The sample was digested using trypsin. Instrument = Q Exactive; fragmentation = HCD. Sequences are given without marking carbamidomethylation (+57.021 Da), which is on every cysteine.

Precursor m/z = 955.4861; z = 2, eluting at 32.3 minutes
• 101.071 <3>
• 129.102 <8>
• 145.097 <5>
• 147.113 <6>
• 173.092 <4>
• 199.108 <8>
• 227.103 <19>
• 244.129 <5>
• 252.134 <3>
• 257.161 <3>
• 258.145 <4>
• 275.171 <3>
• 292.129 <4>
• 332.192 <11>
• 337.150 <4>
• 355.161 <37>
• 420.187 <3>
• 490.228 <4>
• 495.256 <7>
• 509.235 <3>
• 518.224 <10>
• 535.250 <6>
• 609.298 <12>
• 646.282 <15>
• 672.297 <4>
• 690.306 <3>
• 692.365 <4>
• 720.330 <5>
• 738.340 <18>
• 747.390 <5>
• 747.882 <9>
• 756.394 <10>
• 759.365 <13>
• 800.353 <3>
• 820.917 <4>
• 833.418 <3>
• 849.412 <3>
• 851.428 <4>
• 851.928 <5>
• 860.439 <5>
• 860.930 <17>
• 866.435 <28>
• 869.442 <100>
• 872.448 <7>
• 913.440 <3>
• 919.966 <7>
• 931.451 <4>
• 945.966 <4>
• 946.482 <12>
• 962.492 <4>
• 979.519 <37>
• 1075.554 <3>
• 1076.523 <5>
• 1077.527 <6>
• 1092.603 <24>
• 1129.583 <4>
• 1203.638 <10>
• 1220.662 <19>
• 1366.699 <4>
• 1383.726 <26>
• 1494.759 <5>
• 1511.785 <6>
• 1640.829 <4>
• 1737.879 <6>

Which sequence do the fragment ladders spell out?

The uncharged mass of the precursor at m/z 955.4861 (2+) is 1908.958 Da.

Stepping through the y ions from the C-terminus, beginning from water plus a proton (19.018):
y1 147.113: +128.095 = K
y2 275.171: +128.058 = Q
y3 332.192: +57.021 = G
y4 495.256: +163.064 = Y
y5 609.298: +114.042 = N
y6 738.340: +129.042 = E
y7 866.435: +128.095 = K
y8 979.519: +113.084 = L/I
y9 1092.603: +113.084 = L/I
y10 1220.662: +128.059 = Q
y11 1383.726: +163.064 = Y
y12 1511.785: +128.059 = Q
y13 1640.829: +129.044 = E
y14 1737.879: +97.050 = P
From the end of the y ladder to the whole peptide (MH+): 172.09 = a gap (could be A + T, in either order)

The b ions, taken from the N-terminus, build up from a proton (1.007):
b2 173.092: +172.085 = a gap (could be A + T, in either order)
b ion 690.306: +517.214 = a gap, left open
b ion 931.451: +241.145 = a gap (could be L/I + Q, in either order)

Partial sequence: {172.085}PEQYQLLKENYGQK. Leu and Ile weigh the same, so both are written L.

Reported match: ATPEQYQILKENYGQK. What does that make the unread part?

AT accounts for the 172.085 gap (calc. 172.085).
Total: 1908.958 Da calculated, 1908.958 Da from the precursor.

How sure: 99%
What each peak is: 101.071 is Q immonium; 129.102 is y1-H2O; 145.097 is a2; 147.113 is y1; 173.092 is b2; 199.108 is internal TP; 227.103 is internal PE; 252.134 is b3-H2O; 257.161 is y2-H2O; 258.145 is y2-NH3; 275.171 is y2; 292.129 is internal QY; 332.192 is y3; 337.150 is internal PEQ-H2O; 355.161 is internal PEQ; 420.187 is internal QYQ; 495.256 is y4; 509.235 is b5-H2O; 518.224 is internal PEQY; 535.250 is internal KENY; 609.298 is y5; 646.282 is internal PEQYQ; 672.297 is b6-H2O; 690.306 is b6; 692.365 is y11++; 720.330 is y6-H2O; 738.340 is y6; 747.390 is y12-H2O++; 747.882 is y12-NH3++; 756.394 is y12++; 759.365 is internal PEQYQI; 800.353 is b7-H2O; 820.917 is y13++; 849.412 is y7-NH3; 860.439 is y14-H2O++; 860.930 is y14-NH3++; 866.435 is y7; 869.442 is y14++; 913.440 is b8-H2O; 919.966 is y15++; 931.451 is b8; 946.482 is precursor-H2O++; 962.492 is y8-NH3; 979.519 is y8; 1092.603 is y9; 1203.638 is y10-NH3; 1220.662 is y10; 1366.699 is y11-NH3; 1383.726 is y11; 1494.759 is y12-NH3; 1511.785 is y12; 1640.829 is y13; 1737.879 is y14